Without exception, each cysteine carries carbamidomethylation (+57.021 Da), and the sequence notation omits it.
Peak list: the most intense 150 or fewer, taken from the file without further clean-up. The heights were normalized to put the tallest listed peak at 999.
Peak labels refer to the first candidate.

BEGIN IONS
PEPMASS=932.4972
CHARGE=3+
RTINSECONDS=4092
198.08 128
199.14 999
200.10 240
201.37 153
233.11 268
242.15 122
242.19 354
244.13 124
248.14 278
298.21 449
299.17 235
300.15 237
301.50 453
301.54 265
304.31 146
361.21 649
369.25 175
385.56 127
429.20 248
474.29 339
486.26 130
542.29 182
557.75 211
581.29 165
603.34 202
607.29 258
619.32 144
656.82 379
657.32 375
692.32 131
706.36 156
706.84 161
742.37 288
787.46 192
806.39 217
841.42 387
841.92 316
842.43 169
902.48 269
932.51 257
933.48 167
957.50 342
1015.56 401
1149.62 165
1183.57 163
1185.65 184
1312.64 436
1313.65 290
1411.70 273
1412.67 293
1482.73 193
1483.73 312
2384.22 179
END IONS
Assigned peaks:
* 233.11 = y2 +DV
* 361.21 = y3 +K
* 474.29 = y4 +L
* 603.34 = y5 +E
* 787.46 = y7 +AL
* 902.48 = y8 +D
* 1015.56 = y9 +L
* 199.14 = b2 +VV
* 298.21 = b3 +V
* 369.25 = b4 +A
* 957.50 = b9
* 1312.64 = b12 +PEE
* 656.82 = b12^2+
* 1411.70 = b13 +V
* 706.36 = b13^2+
* 1482.73 = b14 +A
* 841.42 = b16^2+ +QA
* 200.10 = internal-AQ
* 242.19 = internal-LK
* 244.13 = internal-KD
* 299.17 = internal-VAQ
* 300.15 = internal-EVA
* 429.20 = internal-EEVA
* 486.26 = internal-ELKD
* 841.92 = b16^2+ 13C
* 842.43 = b16^2+ 13C2
* 1483.73 = b14 13C
ID: VVVATDDRTPEEVAQAVLDALELKDV, 0.99
Mods: none; Formula: C121H203N31O44; Theoretical neutral mass: 2794.4600 Da; Error: +3.5 ppm; Cleavages seen: 15 of 25; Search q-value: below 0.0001; Residues the ladder does not order: T5-T9, P10-E12, Q15-A16, A20-L21, D25-V26

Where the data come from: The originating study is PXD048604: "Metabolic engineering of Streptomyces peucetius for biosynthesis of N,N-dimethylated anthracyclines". The sample was taken from Streptomyces peucetius subsp. caesius. Proteolysis: trypsin. MS2 spectra: HCD, acquired on Q Exactive HF.